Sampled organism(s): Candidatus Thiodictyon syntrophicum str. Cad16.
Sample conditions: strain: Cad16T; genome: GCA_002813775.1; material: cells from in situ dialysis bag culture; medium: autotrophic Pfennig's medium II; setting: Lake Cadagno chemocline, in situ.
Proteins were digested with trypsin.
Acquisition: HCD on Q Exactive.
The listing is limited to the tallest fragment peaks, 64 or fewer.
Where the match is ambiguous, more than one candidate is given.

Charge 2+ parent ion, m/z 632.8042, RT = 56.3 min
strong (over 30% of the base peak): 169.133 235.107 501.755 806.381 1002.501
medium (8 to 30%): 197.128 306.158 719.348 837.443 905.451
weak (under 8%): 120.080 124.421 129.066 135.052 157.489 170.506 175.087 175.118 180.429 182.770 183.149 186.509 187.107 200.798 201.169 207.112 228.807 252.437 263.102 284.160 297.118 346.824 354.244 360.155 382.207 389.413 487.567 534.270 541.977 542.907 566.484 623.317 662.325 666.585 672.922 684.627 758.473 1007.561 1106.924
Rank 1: DFPVSGQVEMR (almost certain, 99%)
Modifications: none | Chemical formula: C54H85N15O18S | Explained intensity: 82% | Cleavages seen: 8 of 10 | Protein's organism: Candidatus Thiodictyon | Neutral mass: 1263.594 Da | Order taken from the database: D1-F2, V8-E9
Explained peaks:
m/z 120.080: F immonium
m/z 169.133: int PV-CO
m/z 175.118: y1
m/z 187.107: int VS
m/z 197.128: int PV
m/z 235.107: a2
m/z 263.102: b2
m/z 284.160: int PVS
m/z 306.158: y2
m/z 360.155: b3
m/z 501.755: y9^2
m/z 534.270: y4
m/z 662.325: y5
m/z 719.348: y6
m/z 806.381: y7
m/z 905.451: y8
m/z 1002.501: y9